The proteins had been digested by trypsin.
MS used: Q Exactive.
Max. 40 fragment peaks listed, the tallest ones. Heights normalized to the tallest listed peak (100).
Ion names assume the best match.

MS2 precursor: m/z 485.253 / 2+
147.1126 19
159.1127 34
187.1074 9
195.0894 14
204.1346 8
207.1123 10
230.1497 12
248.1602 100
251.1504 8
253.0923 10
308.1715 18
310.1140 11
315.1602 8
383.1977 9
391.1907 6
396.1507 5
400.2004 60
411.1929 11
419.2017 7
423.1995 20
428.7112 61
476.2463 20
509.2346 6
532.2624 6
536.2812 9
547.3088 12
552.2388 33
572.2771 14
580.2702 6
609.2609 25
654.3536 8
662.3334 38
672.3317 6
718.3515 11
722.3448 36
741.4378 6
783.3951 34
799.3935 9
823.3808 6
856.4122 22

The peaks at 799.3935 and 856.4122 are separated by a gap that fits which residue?
The gap comes to 57.0187. The residue that fits is glycine (G), residue mass 57.0215.

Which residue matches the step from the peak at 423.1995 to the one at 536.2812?
Gap of 113.0817 observed, consistent with residue mass 113.0841 for leucine or isoleucine (L/I).

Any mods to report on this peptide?
Modifications to report: none.

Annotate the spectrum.
147.1126 y1 +K | 248.1602 y2 +T | 547.3088 y5 +LAD | 662.3334 y6 +D | 799.3935 y7 +H | 400.2004 y7^2 | 856.4122 y8 +G | 428.7112 y8^2 | 308.1715 b3 +IGH | 423.1995 b4 +D | 536.2812 b5 +L | 722.3448 b7 +AD | 230.1497 y2-18 | 391.1907 y7-18^2 | 476.2463 prec-18^2 | 195.0894 internal GH | 253.0923 internal HD | 310.1140 internal GHD

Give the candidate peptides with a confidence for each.
* IGHDLADTK (99%)

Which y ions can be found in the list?
y1, y2, y5, y6, y7 and y8.